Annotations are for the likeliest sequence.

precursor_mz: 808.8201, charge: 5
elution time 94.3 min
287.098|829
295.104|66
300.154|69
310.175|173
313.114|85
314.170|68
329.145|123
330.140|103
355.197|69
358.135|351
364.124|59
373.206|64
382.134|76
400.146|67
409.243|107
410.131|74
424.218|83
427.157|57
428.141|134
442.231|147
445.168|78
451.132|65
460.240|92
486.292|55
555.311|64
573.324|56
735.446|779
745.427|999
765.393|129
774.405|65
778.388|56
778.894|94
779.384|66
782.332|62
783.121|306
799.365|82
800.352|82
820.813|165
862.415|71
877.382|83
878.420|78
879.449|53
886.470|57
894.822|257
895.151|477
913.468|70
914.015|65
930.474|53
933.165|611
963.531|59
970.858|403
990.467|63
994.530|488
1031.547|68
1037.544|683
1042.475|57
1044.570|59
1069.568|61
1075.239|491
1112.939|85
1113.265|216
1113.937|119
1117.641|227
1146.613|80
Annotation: 287.098 (b3), 300.154 (internal-ALD), 310.175 (y2), 314.170 (internal-LEA), 330.140 (a4), 358.135 (b4), 373.206 (internal-GTTL), 409.243 (y3), 427.157 (b5-H2O), 428.141 (b5-NH3), 442.231 (internal-PTDK), 445.168 (b5), 451.132 (internal-LDC[+119.0041]), 735.446 (y12++), 745.427 (y19+++), 783.121 (y20+++), 799.365 (b9-H2O), 820.813 (y21+++), 894.822 (y22+++), 895.151 (y22+++ 13C), 933.165 (y23+++), 970.858 (y24+++), 994.530 (y25+++), 1037.544 (y26+++), 1042.475 (b11-NH3), 1075.239 (y27+++), 1112.939 (y28+++), 1113.265 (y28+++ 13C), 1117.641 (y19++), 1146.613 (y29+++)
Proposed peptides:
  DGNASGTTLLEALDC[+119.0041]ILPPTRPTDKPLRLPLQDVYK (35%)
  none of these (65%)
Precursor neutral mass: 4039.064 Da

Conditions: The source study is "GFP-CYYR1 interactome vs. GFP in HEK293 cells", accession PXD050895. This one is from Homo sapiens. Recorded for this sample: strain: HEK293; material: cell lysate; extract: GFP-Trap affinity pull-down. Digestion of the proteins employed trypsin. Spectra were recorded on Q Exactive HF-X using HCD fragmentation.